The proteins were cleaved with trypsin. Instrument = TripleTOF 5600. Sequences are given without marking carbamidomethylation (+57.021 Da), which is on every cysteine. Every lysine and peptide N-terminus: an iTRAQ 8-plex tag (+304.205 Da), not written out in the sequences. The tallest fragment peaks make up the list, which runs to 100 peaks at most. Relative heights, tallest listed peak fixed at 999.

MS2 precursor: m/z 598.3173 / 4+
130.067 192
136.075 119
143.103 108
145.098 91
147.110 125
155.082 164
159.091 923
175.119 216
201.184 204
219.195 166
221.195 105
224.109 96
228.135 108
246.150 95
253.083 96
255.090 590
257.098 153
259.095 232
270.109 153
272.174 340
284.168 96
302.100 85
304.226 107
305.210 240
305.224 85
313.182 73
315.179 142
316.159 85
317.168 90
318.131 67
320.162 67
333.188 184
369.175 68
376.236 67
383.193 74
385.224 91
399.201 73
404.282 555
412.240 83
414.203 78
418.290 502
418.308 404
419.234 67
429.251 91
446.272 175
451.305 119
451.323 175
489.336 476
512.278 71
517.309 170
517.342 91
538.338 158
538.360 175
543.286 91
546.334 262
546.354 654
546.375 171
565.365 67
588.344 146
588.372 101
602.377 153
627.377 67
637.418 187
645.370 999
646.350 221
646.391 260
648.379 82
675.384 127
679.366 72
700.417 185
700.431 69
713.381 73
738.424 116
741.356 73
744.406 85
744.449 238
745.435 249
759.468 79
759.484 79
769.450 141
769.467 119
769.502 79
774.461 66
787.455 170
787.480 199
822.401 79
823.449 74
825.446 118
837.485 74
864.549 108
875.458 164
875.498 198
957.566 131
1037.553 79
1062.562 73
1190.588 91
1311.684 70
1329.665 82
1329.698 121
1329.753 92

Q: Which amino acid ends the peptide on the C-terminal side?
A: Arginine, symbol R.

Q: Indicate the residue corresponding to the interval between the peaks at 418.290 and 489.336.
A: The match is alanine (A): gap 71.046, residue mass 71.037.

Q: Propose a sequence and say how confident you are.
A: LAGPGSLGADGEWMVGAAIGTR
Confidence: very high, 99%

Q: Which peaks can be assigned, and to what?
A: 159.091 -> imm(W), 175.119 -> y1+, 228.135 -> internal VGA, 302.100 -> internal DGE, 305.210 -> whole tag, 315.179 -> y3-H2O+, 316.159 -> y3-NH3+, 333.188 -> y3+, 418.290 -> b1+, 429.251 -> y4-NH3+, 446.272 -> y4+, 489.336 -> b2+, 517.309 -> y5+, 546.354 -> b3+, 588.344 -> y6+, 645.370 -> y7+, 700.431 -> b5+, 744.449 -> y8+, 759.468 -> a6+, 769.450 -> b6-H2O+, 787.455 -> b6+, 957.566 -> b8+, 1190.588 -> y11+, 1311.684 -> b12-H2O+, 1329.698 -> b12+

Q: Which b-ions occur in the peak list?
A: b1, b2, b3, b5, b6, b8 and b12.